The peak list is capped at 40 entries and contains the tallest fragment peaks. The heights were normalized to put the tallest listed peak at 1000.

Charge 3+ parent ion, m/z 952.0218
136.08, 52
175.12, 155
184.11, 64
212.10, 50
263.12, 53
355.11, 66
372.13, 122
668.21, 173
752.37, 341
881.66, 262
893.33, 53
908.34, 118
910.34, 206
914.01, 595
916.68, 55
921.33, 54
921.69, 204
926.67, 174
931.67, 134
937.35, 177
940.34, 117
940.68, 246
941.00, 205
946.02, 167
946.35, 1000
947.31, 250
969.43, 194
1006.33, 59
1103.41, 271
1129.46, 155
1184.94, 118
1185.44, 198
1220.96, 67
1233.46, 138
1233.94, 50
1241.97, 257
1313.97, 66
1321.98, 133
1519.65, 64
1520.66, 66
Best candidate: NPC[+57.0215]NYGC[+57.0215]SNTEGGYLC[+57.0215]GC[+57.0215]PPGYYR and a calcium ion in place of two protons (+37.947 Da), position not fixed by the fragments
Match probability: 40%
Fragment ions:
136.08, 52 "imm Y"
175.12, 155 "y1"
184.11, 64 "a2"
212.10, 50 "b2"
263.12, 53 "?"
355.11, 66 "b3-NH3"
372.13, 122 "b3"
668.21, 173 "?"
752.37, 341 "y6"
881.66, 262 "y22^3"
893.33, 53 "?"
908.34, 118 "?"
910.34, 206 "?"
914.01, 595 "?"
916.68, 55 "?"
921.33, 54 "?"
921.69, 204 "?"
926.67, 174 "?"
931.67, 134 "?"
937.35, 177 "?"
940.34, 117 "?"
940.68, 246 "?"
941.00, 205 "?"
946.02, 167 "p-H2O^3"
946.35, 1000 "p-NH3^3"
947.31, 250 "?"
969.43, 194 "y8"
1006.33, 59 "?"
1103.41, 271 "y19^2"
1129.46, 155 "y9"
1184.94, 118 "y20^2"
1185.44, 198 "y20^2 13C"
1220.96, 67 "?"
1233.46, 138 "?"
1233.94, 50 "?"
1241.97, 257 "y21^2"
1313.97, 66 "?"
1321.98, 133 "y22^2"
1519.65, 64 "y13"
1520.66, 66 "y13 13C"

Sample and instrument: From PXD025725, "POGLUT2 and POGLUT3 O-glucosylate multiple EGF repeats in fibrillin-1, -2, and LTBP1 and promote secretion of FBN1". Derived from Homo sapiens. Recorded for this sample: strain: HEK293T; material: recombinant protein purified from conditioned medium; genotype: wild type; protein: FBN2 C-terminal fragment. The peptides result from digestion with trypsin. How were the spectra acquired? On Q Exactive, using HCD.